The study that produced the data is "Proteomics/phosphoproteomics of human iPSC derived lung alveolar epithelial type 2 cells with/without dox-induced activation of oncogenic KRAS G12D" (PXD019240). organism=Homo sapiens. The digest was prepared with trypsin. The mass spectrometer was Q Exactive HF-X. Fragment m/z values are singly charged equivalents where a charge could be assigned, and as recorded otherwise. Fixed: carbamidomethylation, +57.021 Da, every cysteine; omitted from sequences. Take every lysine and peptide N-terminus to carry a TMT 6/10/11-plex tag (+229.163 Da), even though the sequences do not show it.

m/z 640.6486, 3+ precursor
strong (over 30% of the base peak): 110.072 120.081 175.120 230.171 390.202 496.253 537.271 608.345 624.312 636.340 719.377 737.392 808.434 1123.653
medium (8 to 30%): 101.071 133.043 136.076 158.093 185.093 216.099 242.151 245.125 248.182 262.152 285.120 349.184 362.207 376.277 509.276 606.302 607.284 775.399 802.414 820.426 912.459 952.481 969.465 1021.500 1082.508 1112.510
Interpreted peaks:
b4	737.392
b2	537.271
b3	636.340
cleaved tag	230.171
b1	390.202
y4	496.253
y5	624.312
immonium F	120.081
y1	175.120
b4-18	719.377
y7	808.434
a3	608.345
a2	509.276
immonium C(cam)	133.043
y3	349.184
b5-18	820.426
b6	952.481
y1-17	158.093
y5-17	607.284
b7	1112.510
y2	262.152
immonium Q	101.071
y2-17	245.125
y5-18	606.302
int(LQ)	242.151
int(TN)	216.099
y9	1082.508
a1	362.207
Best match: CFVTTNCALQFSSR
Confidence in the match: 0.99
Other candidates: none close
PTMs: only the fixed ones
Monoisotopic mass: 1918.9232 Da
Error: +0.4 ppm
Matched intensity: 78%
Bonds covered: 12 of 13
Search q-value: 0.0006
From protein: DnaJ homolog subfamily C member 11 (DNAJC11, Q9NVH1)
Protein positions: 235-248
Observed mass: 1918.924 Da